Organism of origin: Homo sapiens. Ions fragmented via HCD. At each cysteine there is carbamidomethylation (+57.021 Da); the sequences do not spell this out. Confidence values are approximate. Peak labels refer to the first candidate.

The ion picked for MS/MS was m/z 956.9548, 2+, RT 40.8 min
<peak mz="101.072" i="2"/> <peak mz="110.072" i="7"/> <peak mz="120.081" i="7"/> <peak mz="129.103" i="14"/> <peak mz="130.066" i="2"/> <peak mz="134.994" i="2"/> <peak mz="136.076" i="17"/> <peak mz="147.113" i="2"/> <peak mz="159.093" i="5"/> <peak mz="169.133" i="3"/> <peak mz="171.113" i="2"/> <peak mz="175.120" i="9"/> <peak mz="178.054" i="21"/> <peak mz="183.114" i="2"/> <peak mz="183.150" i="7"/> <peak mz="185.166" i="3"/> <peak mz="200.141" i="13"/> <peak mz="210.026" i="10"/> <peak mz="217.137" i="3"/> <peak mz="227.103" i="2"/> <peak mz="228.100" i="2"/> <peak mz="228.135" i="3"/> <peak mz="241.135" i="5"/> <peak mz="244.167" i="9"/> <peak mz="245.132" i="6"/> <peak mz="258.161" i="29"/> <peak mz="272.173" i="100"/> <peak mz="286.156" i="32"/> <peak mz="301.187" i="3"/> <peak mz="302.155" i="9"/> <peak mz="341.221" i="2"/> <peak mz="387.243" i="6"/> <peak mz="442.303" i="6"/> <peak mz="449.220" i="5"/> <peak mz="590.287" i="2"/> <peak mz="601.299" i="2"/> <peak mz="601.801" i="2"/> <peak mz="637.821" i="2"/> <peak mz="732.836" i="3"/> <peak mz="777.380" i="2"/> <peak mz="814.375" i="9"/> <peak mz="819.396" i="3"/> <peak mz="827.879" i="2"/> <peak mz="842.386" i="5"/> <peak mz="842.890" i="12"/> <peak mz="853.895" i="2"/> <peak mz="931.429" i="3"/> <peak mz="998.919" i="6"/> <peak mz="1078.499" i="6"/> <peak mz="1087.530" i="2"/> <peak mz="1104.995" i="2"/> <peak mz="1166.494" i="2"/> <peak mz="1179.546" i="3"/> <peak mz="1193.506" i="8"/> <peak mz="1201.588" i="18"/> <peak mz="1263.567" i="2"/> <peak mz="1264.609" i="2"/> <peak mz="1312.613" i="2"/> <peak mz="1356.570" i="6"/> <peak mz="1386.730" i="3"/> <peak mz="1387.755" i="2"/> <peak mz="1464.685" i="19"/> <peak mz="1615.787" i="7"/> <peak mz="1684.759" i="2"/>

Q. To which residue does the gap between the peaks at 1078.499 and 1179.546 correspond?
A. The step is 101.047; threonine (T) has residue mass 101.048 and matches it.

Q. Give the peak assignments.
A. {"175.12": "y1", "272.17": "y2", "931.43": "y8", "1078.50": "y9", "1179.55": "y10", "590.29": "y10 2+", "1464.69": "y13", "732.84": "y13 2+", "814.38": "y14 2+", "286.16": "b2", "449.22": "b3", "258.16": "a2", "171.11": "internal-VA", "120.08": "imm. F", "136.08": "imm. Y", "159.09": "imm. W"}

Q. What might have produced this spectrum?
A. WVYPTSTFDCVVADPR
Confidence in the match: 99%

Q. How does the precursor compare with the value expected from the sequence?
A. The mass error is +6.5 ppm, as the calculated m/z is 956.9485.

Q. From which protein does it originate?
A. Sorting nexin-9 (SNX9, Q9Y5X1), residues 243 to 258.

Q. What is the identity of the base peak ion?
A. The peak at m/z 272.173 is y2: the last 2 residues (PR), charge 1+.

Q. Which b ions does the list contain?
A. b2 and b3.